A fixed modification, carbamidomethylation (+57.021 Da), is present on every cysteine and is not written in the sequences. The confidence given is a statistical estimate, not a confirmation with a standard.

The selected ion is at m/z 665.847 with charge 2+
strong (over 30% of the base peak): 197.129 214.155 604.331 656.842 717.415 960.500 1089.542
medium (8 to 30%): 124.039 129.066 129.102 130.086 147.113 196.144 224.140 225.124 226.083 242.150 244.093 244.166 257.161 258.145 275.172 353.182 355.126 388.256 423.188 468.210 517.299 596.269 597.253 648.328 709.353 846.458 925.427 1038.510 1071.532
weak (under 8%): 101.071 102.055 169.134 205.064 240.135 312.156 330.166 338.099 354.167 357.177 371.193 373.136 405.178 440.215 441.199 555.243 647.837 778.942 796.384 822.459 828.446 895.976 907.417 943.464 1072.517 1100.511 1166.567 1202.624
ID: QIENELSEIQK
How sure: almost certain
Molecular formula: C56H95N15O22 | Theoretical neutral mass: 1329.6776 Da | Bonds covered: 10 of 10 | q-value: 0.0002 | Protein match: Protein TIC 214 (ycf1, A0A0F6NG81) | Location: 968-978 | Species: Pisum sativum
Labelled peaks:
- 147.113: y_1
- 275.172: y_2
- 388.256: y_3
- 517.299: y_4
- 604.331: y_5
- 717.415: y_6
- 846.458: y_7
- 960.500: y_8
- 1089.542: y_9
- 1202.624: y_10
- 242.150: b_2
- 371.193: b_3
- 129.102: y_1-H2O
- 130.086: y_1-NH3
- 257.161: y_2-H2O
- 258.145: y_2-NH3
- 828.446: y_7-H2O
- 1071.532: y_9-H2O
- 1072.517: y_9-NH3
- 224.140: b_2-H2O
- 225.124: b_2-NH3
- 353.182: b_3-H2O
- 354.167: b_3-NH3
- 468.210: b_4-NH3
- 596.269: b_5-H2O
- 597.253: b_5-NH3
- 709.353: b_6-H2O
- 796.384: b_7-H2O
- 925.427: b_8-H2O
- 1038.510: b_9-H2O
- 1166.567: b_10-H2O
- 101.071: a_1
- 214.155: a_2
- 656.842: prec-H2O++
- 226.083: internal EN-H2O
- 244.093: internal EN
- 312.156: internal ELS-H2O
- 330.166: internal ELS
- 355.126: internal ENE-H2O
- 357.177: internal IEN
- 373.136: internal ENE
- 102.055: immonium E

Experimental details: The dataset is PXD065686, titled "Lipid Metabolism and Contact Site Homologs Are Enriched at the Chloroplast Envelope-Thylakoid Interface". Sample species: Lathyrus oleraceus. Experimental condition: material: chloroplast membrane fraction; extract: sucrose gradient membrane fraction, in-gel tryptic digest. Proteins were proteolysed with trypsin. Source instrument: Orbitrap Eclipse.